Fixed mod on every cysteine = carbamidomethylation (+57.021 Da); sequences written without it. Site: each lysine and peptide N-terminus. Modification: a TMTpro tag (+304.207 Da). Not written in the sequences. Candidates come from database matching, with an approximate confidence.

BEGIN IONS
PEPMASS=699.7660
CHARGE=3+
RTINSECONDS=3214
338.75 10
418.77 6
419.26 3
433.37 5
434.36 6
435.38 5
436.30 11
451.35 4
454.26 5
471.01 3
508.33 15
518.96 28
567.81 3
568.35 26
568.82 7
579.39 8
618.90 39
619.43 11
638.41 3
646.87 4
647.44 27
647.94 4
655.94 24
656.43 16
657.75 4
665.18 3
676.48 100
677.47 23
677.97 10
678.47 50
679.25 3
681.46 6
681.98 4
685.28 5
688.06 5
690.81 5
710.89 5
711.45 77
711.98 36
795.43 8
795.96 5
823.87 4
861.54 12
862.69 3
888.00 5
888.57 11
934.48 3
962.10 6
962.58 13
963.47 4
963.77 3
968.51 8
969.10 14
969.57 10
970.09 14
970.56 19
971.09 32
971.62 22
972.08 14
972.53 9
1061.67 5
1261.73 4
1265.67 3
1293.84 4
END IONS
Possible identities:
1. KVAEVTGQPAGK	99%
Calculated monoisotopic mass: 2096.2775 Da | Precursor error: -0.6 ppm | Source protein: AAA ATPase forming ring-shaped complexes (arc, A0A291Q4L0) | Protein positions: 293-304 | Species: Streptomyces formicae | Order taken from the database: K1-V2, A3-E4
Explained peaks: y(4)++ at 338.75; b(2)++ at 418.77; y(1)-H2O at 433.37; y(1)-NH3 at 434.36; y(1) at 451.35; y(2) at 508.33; b(4)++ at 518.96; b(5)++ at 568.35; y(3) at 579.39; b(6)++ at 618.90; b(7)++ at 647.44; y(4) at 676.48; y(4) M+1 at 677.47; b(8)++ at 711.45; b(10)++ at 795.43; y(6) at 861.54; y(6) M+1 at 862.69; y(7) at 962.58; y(7) M+1 at 963.47; y(8) at 1061.67; y(10) at 1261.73; b(7) at 1293.84

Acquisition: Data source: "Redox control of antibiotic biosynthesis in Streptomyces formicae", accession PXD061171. Organism: Streptomyces formicae. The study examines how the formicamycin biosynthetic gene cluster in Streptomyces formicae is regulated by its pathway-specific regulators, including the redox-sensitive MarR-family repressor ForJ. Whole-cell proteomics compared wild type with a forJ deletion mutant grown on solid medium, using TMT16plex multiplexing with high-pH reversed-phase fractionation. Sample conditions: material: whole-cell biomass; medium: SFM agar; time: 5 days growth. Protein digestion was performed with trypsin. The instrument in this experiment was Orbitrap Eclipse; ions were fragmented by CID. Fragment tolerance: 0.5 m/z.